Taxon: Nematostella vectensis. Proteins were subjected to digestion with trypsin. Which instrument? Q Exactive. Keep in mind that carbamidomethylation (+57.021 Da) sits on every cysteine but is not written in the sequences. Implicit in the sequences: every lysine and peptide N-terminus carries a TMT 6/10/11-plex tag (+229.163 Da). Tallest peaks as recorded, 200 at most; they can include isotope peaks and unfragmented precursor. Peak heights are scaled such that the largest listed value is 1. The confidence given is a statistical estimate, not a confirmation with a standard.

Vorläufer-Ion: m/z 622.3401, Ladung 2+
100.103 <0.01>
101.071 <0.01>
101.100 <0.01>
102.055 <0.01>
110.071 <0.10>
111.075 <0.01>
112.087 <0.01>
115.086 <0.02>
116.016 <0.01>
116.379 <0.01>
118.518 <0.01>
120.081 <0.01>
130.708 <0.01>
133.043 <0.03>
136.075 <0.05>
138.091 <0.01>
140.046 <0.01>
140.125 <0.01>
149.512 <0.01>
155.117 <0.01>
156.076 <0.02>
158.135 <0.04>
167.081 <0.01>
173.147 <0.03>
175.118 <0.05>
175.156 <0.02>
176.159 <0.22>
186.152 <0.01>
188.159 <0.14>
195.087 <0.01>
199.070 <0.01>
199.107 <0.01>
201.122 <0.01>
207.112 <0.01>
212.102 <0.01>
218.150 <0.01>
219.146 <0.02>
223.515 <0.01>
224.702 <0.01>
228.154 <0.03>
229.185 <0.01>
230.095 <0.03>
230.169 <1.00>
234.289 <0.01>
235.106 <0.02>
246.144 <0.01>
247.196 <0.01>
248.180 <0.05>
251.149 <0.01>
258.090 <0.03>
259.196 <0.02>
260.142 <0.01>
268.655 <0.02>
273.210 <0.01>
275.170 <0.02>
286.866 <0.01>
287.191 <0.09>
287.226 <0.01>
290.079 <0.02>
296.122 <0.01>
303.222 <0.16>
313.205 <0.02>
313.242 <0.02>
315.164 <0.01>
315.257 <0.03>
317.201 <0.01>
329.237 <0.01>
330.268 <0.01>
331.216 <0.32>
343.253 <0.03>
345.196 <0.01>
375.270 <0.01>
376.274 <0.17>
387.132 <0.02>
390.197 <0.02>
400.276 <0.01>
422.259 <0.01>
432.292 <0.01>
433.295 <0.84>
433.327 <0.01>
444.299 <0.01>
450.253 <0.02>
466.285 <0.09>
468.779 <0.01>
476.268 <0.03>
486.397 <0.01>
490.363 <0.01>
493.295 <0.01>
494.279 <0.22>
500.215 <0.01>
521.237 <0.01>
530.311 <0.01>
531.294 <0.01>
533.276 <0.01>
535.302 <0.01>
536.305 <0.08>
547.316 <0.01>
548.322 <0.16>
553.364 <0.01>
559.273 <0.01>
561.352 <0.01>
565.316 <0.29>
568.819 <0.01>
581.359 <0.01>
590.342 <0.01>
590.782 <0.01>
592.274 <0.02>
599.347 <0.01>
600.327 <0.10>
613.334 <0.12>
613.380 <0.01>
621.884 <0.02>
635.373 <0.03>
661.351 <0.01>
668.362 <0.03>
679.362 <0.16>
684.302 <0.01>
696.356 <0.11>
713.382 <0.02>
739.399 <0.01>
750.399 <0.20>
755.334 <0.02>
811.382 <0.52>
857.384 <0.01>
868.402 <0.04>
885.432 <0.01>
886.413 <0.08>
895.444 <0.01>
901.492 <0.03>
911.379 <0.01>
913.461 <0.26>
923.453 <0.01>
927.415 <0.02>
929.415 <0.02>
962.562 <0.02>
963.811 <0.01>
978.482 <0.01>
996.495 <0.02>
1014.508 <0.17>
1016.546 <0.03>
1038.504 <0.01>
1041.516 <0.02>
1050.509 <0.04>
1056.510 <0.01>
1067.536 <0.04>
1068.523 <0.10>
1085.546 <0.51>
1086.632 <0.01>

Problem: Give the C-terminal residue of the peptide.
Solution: Lysine, symbol K.

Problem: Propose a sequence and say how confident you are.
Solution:
1. TYAMDGK | 0.99

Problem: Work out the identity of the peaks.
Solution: 136.075 [imm Y], 207.112 [int(YA-CO)], 230.169 [intact tag], 235.106 [int(YA)], 303.222 [a1], 331.216 [b1], 376.274 [y1], 433.295 [y2], 466.285 [a2], 476.268 [b2-H2O], 494.279 [b2], 530.311 [y3-H2O], 531.294 [y3-NH3], 548.322 [y3], 565.316 [b3], 613.334 [p-H2O 2+], 661.351 [y4-H2O], 668.362 [a4], 679.362 [y4], 696.356 [b4], 750.399 [y5], 811.382 [b5], 868.402 [b6], 895.444 [y6-H2O], 913.461 [y6]

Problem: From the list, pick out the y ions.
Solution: y1, y2, y3, y4, y5 and y6.